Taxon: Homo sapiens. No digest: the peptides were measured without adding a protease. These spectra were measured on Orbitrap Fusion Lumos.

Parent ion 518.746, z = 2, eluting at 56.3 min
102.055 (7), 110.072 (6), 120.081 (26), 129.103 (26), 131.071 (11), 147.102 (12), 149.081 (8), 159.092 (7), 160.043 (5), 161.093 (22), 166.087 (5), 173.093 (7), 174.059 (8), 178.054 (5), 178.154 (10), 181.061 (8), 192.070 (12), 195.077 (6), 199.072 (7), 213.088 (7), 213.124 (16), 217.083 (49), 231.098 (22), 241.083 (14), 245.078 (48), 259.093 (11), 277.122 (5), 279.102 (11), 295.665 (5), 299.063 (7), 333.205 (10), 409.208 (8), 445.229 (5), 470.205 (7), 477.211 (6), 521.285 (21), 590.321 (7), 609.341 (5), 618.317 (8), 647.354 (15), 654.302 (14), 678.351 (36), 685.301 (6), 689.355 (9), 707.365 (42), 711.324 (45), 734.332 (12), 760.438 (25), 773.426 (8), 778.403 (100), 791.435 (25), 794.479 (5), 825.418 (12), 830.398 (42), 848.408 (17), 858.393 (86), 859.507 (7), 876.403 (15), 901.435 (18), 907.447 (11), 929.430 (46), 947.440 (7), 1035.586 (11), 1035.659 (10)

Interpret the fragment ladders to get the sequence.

For precursor m/z 518.746 and charge 2+: neutral mass 1035.477 Da.

y series, read from the C-terminus, beginning at water plus a proton (19.018):
y2 161.093: +142.075 = a mass that would fit A + A
y 521.285: +360.192 = a stretch that the mass alone does not identify
y 707.365: +186.080 = W
y 778.403: +71.038 = A
y 907.447: +129.044 = E
Last y -> MH+ (whole peptide): 129.04 = E

Take a proton (1.007) as the start and read the b series from the N-terminus:
b2 259.093: +258.086 = a mass that would fit E + E
b 876.403: +617.310 = a stretch that the mass alone does not identify
b 947.440: +71.037 = A
The gap from the last b ion to the whole peptide (MH+, less water) is 71.03, which corresponds to A

Together the steps give EEAW(360.192 Da)AA, with each open stretch written as its mass.

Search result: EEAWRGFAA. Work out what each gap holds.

360.192: RGF, 360.191 by calculation
The peptide's calculated mass is 1035.477 Da.

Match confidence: confident, 99%
Peak labels: 102.055 [a1], 120.081 [imm. F], 159.092 [imm. W], 161.093 [y2], 231.098 [a2], 241.083 [b2-H2O], 259.093 [b2], 521.285 [y5], 654.302 [b5-H2O], 707.365 [y6], 711.324 [b6-H2O], 778.403 [y7], 848.408 [a7], 858.393 [b7-H2O], 876.403 [b7], 907.447 [y8], 929.430 [b8-H2O], 947.440 [b8]